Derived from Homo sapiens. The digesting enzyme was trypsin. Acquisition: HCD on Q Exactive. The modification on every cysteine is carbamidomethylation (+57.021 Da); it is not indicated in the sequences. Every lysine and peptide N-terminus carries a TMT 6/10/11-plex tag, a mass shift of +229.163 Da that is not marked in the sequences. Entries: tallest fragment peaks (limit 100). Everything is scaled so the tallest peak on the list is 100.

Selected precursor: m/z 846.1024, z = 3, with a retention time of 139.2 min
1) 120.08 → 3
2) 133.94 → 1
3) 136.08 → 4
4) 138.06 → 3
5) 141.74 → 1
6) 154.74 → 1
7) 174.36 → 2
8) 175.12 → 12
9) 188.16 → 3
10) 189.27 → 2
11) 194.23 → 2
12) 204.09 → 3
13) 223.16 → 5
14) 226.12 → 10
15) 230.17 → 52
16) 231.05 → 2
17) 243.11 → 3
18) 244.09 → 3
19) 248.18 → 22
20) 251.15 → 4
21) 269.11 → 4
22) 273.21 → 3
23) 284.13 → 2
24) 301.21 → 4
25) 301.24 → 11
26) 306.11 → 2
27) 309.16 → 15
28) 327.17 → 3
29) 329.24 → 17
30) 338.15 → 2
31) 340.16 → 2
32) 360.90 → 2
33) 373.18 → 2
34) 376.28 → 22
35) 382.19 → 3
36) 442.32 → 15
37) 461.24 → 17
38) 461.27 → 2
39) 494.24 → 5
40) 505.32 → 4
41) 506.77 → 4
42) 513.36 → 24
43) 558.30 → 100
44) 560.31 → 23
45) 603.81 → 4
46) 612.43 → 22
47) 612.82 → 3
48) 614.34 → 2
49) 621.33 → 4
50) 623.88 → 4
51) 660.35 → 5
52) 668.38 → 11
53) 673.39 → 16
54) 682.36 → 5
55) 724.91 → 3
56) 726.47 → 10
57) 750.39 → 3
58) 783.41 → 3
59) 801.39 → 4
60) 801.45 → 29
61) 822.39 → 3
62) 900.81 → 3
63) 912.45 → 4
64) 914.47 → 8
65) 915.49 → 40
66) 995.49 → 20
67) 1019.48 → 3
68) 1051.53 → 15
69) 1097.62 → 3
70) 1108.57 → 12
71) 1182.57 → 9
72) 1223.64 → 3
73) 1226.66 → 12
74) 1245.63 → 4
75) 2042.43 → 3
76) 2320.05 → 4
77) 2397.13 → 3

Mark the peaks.
mz,ion
175.12,y1
558.30,y5
801.39,y7
914.47,y8
1051.53,y9
1182.57,y10
301.21,b1
461.24,b2
560.31,b3
673.39,b4
801.45,b5
915.49,b6
373.18,y3-NH3
1223.64,b9-H2O
1108.57,b18-H2O++
273.21,a1
223.16,internal HI-CO
226.12,internal PQ
243.11,internal QN
244.09,internal QD
251.15,internal HI
269.11,internal MH
284.13,internal DPA
309.16,internal PQT-H2O
327.17,internal PQT
340.16,internal QNP
382.19,internal IMH
494.24,internal HIQD
230.17,cleaved tag

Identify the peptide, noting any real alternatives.
ACVLQNPQTIMHIQDPASQR
Assignment confidence: 0.99
Close rivals: none close

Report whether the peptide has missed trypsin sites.
Zero missed sites.

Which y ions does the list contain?
y1, y5, y7, y8, y9 and y10.

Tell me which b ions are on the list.
b1, b2, b3, b4, b5 and b6.

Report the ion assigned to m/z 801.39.
m/z 801.39 is due to y7, that is, the last 7 residues (QDPASQR), charge 1+.